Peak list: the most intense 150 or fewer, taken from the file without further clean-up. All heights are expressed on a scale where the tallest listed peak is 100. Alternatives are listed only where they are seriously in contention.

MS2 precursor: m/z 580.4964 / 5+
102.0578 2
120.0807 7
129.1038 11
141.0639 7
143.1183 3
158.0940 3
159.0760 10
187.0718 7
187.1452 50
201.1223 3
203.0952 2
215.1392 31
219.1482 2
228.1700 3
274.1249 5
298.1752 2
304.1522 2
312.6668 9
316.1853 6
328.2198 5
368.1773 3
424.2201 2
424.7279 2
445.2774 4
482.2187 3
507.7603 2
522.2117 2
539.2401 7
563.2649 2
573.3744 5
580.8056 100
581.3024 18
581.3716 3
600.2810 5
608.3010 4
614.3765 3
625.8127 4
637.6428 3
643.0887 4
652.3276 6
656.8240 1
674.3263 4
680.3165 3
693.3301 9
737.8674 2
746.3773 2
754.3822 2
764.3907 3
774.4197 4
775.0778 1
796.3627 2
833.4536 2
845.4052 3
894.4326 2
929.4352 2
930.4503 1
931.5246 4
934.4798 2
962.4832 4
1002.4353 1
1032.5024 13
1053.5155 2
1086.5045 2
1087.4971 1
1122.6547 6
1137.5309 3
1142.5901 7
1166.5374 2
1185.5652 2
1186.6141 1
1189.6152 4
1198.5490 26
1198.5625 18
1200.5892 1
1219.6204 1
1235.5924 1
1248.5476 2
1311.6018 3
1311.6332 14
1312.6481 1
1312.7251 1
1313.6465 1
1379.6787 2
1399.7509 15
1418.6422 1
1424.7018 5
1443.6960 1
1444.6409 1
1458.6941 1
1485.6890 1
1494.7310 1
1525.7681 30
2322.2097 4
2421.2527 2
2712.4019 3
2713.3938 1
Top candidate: GEGSFVDEHTVNVKPIDGSEEVKLNAK [very likely, 90%]
Modified residues: none | Molecular formula: C125H200N34O45 | Theoretical neutral mass: 2897.4407 Da | Error: +1.7 ppm | Intensity explained: 13%
Peak labels:
Imm-F	120.0807
y1-H2O	129.1038
a2	159.0760
b2	187.0718
y2-NH3	201.1223
y4	445.2774
y5	573.3744
b25^3+	894.4326
y11	1189.6152
y13	1399.7509
y21	2322.2097
y22	2421.2527
y25	2712.4019
y25 isotope	2713.3938

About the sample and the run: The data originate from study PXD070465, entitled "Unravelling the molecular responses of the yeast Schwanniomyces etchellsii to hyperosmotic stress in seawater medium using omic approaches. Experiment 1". The sample: organism: Schwanniomyces etchellsii; strain: CECT 11406; material: yeast cells. The peptides result from digestion with trypsin. Run on TripleTOF 6600+.